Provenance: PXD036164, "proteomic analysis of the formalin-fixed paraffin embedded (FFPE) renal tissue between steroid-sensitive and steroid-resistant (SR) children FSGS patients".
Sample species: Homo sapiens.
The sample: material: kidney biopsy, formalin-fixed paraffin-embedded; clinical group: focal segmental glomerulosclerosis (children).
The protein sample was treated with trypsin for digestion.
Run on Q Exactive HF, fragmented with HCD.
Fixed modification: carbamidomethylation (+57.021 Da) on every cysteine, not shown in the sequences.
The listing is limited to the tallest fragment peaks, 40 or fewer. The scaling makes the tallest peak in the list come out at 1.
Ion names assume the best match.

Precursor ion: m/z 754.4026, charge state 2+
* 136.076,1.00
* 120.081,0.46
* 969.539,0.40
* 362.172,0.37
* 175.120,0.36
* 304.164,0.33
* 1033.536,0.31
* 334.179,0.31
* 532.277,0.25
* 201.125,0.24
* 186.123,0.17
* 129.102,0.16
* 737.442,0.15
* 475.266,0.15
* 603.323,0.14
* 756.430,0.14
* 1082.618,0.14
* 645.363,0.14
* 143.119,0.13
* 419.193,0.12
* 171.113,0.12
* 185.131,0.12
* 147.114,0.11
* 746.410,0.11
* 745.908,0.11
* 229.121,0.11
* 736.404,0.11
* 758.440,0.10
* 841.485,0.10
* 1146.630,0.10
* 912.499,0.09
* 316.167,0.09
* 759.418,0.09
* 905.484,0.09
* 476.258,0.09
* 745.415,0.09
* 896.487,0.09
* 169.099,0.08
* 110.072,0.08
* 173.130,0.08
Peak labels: 175.120 -> y1 +R | 304.164 -> y2 +E | 419.193 -> y3 +D | 645.363 -> y5 +LL | 758.440 -> y6 +L | 905.484 -> y7 +M(+15.99) | 1033.536 -> y9 +GA | 1146.630 -> y10 +L | 362.172 -> b3 +(+27.99)-IGY | 475.266 -> b4 +L | 532.277 -> b5 +G | 603.323 -> b6 +A | 841.485 -> y7-CH4SO | 969.539 -> y9-CH4SO | 171.113 -> a2 | 334.179 -> a3 | 201.125 -> int(LD-CO) | 229.121 -> int(LD) | 136.076 -> imm Y
Candidate: (+27.99)-IGYLGAM(+15.99)LLLDER 0.85
Modified residues: formylation on the N-terminus and oxidation on M7
Formula: C67H110N16O21S
Calculated mass: 1506.7752 Da
Precursor error: +10.2 ppm
Intensity explained: 64%
Bonds covered: 9 of 12
Species: Homo sapiens
Measured neutral mass: 1506.791 Da
Residues whose order the peaks leave open: I1-Y3